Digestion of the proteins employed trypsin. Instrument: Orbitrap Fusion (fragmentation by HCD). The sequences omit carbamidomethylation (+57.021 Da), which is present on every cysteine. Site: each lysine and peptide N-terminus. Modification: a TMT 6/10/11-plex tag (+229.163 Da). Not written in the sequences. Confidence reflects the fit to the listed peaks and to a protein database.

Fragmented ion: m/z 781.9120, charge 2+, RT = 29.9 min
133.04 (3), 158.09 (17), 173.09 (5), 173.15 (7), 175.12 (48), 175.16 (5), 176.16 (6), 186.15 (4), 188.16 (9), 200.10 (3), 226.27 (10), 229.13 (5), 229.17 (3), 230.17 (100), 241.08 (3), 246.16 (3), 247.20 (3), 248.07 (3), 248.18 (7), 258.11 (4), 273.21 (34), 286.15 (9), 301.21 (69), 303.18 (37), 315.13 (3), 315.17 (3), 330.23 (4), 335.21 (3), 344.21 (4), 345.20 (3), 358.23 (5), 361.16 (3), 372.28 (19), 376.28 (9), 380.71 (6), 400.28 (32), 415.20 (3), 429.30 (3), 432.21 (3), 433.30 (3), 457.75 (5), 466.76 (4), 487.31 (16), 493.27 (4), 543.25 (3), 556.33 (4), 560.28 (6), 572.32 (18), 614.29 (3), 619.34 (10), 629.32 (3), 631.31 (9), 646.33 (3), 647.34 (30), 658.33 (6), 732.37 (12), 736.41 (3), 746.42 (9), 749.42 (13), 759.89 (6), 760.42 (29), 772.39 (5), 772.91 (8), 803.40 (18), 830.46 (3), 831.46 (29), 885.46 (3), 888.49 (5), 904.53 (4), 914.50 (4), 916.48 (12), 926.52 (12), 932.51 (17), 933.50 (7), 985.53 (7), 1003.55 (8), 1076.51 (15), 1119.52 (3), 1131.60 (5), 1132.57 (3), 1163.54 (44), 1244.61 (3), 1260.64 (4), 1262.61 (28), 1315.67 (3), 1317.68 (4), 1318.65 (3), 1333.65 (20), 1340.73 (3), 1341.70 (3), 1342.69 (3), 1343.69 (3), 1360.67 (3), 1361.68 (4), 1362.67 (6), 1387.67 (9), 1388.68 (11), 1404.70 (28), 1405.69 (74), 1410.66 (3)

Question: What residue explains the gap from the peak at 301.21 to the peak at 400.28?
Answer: The interval measures 99.07 and matches valine (V), residue mass 99.07.

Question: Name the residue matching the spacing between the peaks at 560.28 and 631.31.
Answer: The observed gap, 71.03, agrees with the residue mass of alanine (A), 71.04.

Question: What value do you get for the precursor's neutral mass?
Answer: Multiplying (m/z − 1.00728) by 2 gives a neutral mass of 1561.809 Da.

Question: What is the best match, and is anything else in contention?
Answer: AVSCLATAQEGAR [99%]

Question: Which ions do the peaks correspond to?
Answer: 133.04 [imm. C(cam)], 158.09 [y1-NH3], 173.09 [int. AT], 175.12 [y1], 200.10 [int. AQ], 229.13 [y2-NH3], 230.17 [intact tag], 246.16 [y2], 248.07 [int. SC], 258.11 [int. QE], 273.21 [a1], 286.15 [y3-NH3], 301.21 [b1], 303.18 [y3], 315.13 [int. QEG], 361.16 [int. SCL], 372.28 [a2], 400.28 [b2], 415.20 [y4-NH3], 487.31 [b3], 543.25 [y5-NH3], 560.28 [y5], 614.29 [y6-NH3], 619.34 [a4], 629.32 [b4-H2O], 631.31 [y6], 647.34 [b4], 732.37 [y7], 760.42 [b5], 772.91 [prec-H2O++], 803.40 [y8], 831.46 [b6], 914.50 [b7-H2O], 916.48 [y9], 932.51 [b7], 985.53 [b8-H2O], 1003.55 [b8], 1076.51 [y10], 1131.60 [b9], 1163.54 [y11], 1244.61 [y12-H2O], 1260.64 [b10], 1262.61 [y12], 1317.68 [b11], 1388.68 [b12]

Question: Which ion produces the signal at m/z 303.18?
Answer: The annotation at m/z 303.18 is y3, which stands for the last 3 residues (GAR), charge 1+.

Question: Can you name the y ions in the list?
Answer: y1, y2, y3, y5, y6, y7, y8, y9, y10, y11 and y12.